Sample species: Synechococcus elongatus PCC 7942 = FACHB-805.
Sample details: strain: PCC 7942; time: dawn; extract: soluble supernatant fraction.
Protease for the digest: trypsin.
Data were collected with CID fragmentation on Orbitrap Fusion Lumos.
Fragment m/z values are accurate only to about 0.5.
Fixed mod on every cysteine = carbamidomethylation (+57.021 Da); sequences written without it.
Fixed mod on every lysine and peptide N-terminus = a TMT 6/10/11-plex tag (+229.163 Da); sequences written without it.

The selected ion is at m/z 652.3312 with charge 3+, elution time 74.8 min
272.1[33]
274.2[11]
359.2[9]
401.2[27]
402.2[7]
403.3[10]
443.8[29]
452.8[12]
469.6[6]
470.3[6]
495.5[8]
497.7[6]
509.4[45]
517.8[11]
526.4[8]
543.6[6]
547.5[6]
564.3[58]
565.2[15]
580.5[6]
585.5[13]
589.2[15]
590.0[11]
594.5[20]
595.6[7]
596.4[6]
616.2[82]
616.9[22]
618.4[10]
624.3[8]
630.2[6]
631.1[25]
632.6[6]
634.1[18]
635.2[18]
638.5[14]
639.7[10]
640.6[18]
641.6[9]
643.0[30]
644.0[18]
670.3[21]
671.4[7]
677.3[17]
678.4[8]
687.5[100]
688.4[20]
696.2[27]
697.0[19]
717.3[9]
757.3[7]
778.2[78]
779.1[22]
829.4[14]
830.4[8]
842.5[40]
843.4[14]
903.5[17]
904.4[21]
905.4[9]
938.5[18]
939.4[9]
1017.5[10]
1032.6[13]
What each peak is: 272.1 -> y2, 401.2 -> y3, 564.3 -> y4, 677.3 -> y5, 938.5 -> y7, 469.6 -> y7²⁺, 526.4 -> y8²⁺, 359.2 -> b1, 670.3 -> b4, 757.3 -> b5, 904.4 -> b6, 1017.5 -> b7, 509.4 -> b7²⁺, 589.2 -> b8²⁺, 696.2 -> b10²⁺, 842.5 -> b12²⁺, 687.5 -> b10-H2O²⁺, 778.2 -> b11²⁺ or y6, 402.2 -> y3 iso1, 565.2 -> y4 iso1, 671.4 -> b4 iso1, 678.4 -> y5 iso1, 905.4 -> b6 iso1, 939.4 -> y7 iso1
Candidates, best first:
  EPTLSM[Oxidation]ICTIYEPR, 99%
Calculated mass: 1953.9743 Da; Cleavages seen: 10 of 13; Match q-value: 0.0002; Order not shown by the fragments: P2-L4, P13-R14